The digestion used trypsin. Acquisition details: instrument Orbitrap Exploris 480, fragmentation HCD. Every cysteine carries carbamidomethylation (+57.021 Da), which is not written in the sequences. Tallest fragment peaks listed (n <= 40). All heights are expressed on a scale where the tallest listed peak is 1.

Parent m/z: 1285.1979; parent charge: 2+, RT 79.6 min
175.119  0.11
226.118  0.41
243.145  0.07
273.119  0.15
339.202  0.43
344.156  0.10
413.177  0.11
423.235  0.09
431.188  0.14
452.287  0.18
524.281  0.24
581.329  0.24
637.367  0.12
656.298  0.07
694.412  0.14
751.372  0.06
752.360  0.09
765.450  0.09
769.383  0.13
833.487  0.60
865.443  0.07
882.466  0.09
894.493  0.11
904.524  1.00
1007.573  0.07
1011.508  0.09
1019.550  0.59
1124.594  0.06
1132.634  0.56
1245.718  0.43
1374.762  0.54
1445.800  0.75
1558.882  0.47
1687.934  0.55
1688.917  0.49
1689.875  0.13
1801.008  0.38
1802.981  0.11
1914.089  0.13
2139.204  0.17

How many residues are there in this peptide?
24 amino acid residues.

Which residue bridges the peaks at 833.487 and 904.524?
The gap equals 71.037 and corresponds to alanine (A), which has a residue mass of 71.037.

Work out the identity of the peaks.
ion	m/z
y8	904.524
y13	1445.800
y7	833.487
y9	1019.550
y10	1132.634
y15	1687.934
y12	1374.762
y14	1558.882
y11	1245.718
int PQL	339.202
int PQ	226.118
y16	1801.008
y4	524.281
int PQLLE	581.329
int PQLL	452.287
y19	2139.204
b3	273.119
b5	431.188
int PQLLEL	694.412
y17	1914.089
b8	769.383
y5	637.367
y1	175.119
b5-H2O	413.177
b4	344.156
b9	882.466
y3	423.235
b10	1011.508
b8-NH3	752.360
b9-NH3	865.443
b7	656.298
b11	1124.594
b8-H2O	751.372

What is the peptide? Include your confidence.
ASNASPQLLELAELLDAPVITTFR (high, 99%)

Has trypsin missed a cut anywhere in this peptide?
There are none.

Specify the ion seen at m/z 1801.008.
The ion at m/z 1801.008 is y16, corresponding to the last 16 residues (LELAELLDAPVITTFR), charge 1+.